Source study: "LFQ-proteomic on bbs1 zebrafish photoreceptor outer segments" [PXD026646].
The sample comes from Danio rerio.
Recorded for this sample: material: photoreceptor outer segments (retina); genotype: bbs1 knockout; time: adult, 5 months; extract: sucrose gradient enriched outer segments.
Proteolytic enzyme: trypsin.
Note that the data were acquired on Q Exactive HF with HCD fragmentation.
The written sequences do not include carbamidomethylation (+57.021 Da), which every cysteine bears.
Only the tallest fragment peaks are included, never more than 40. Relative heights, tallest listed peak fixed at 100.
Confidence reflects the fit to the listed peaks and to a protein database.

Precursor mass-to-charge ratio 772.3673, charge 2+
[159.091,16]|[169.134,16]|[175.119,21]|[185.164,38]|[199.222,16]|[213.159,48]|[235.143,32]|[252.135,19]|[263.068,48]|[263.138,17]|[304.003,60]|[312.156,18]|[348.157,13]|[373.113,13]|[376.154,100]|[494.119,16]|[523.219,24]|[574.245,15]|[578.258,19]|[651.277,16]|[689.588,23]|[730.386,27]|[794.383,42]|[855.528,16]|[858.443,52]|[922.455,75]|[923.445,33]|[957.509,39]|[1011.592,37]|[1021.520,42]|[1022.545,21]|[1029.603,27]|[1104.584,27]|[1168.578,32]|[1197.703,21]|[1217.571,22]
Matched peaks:
* 175.12 = y1 +R
* 794.38 = y6
* 922.46 = y8 +GA
* 1021.52 = y9 +V
* 1168.58 = y10 +F
* 263.07 = b2 +M(+15.99)D
* 376.15 = b3 +L
* 523.22 = b4 +F
* 730.39 = y6-CH4SO
* 858.44 = y8-CH4SO
* 957.51 = y9-CH4SO
* 1104.58 = y10-CH4SO
* 312.16 = b3-CH4SO
* 348.16 = a3
Putative peptide: M(+15.99)DLFVGAPLFM(+15.99)DR (99%)
Precursor error: -0.7 ppm; Bonds covered: 6 of 12; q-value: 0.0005; Observed mass: 1542.720 Da; Residues the ladder does not order: M1-D2, G6-A7, P8-D12